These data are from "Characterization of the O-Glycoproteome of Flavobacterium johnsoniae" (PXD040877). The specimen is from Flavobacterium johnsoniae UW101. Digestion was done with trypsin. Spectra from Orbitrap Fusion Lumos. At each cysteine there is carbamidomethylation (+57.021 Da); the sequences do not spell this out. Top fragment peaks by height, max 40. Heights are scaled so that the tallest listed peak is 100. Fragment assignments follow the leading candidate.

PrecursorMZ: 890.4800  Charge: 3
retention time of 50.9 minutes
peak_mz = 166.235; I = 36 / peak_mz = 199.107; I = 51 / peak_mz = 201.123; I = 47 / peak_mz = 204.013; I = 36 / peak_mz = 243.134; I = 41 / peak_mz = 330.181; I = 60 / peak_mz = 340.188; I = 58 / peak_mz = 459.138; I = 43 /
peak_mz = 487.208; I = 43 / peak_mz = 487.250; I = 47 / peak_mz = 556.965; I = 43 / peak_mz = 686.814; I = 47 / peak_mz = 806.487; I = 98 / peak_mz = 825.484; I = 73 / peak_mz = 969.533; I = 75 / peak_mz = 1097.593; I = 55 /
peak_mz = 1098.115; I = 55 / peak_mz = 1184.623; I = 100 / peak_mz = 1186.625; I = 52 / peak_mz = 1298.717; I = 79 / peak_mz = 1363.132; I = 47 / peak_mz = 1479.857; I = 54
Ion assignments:
  201.123 b2+
  330.181 b3-H2O+
  340.188 int. EPI
  825.484 y7+
  969.533 y9+
  1097.593 y10+
  1184.623 y11+
Likeliest peptide: LSFEPIELTDKVLSQGSPTPIEIR, probability 60%